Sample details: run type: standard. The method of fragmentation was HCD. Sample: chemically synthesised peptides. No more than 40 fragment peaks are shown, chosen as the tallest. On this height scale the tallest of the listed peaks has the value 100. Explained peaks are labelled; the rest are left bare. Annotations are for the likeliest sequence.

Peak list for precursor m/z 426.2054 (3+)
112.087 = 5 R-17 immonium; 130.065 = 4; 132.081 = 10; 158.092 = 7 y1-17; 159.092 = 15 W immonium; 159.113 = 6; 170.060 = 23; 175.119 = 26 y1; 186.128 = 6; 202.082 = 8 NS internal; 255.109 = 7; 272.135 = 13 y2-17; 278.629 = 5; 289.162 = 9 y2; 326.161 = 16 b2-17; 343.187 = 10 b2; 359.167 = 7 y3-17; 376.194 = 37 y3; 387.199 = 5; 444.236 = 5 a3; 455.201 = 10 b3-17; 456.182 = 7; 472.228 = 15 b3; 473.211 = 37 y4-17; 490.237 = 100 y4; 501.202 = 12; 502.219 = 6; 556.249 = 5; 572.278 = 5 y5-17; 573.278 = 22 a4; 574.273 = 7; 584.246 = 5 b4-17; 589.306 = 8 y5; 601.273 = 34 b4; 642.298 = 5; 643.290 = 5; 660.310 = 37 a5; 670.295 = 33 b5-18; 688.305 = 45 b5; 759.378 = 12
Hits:
1) WREESVNSNR: 99%
Mods: none; Molecular formula: C52H81N19O19; Error: -1.0 ppm; Cleavages seen: 8 of 9; Observed mass: 1275.594 Da; Residues the ladder does not order: W1-R2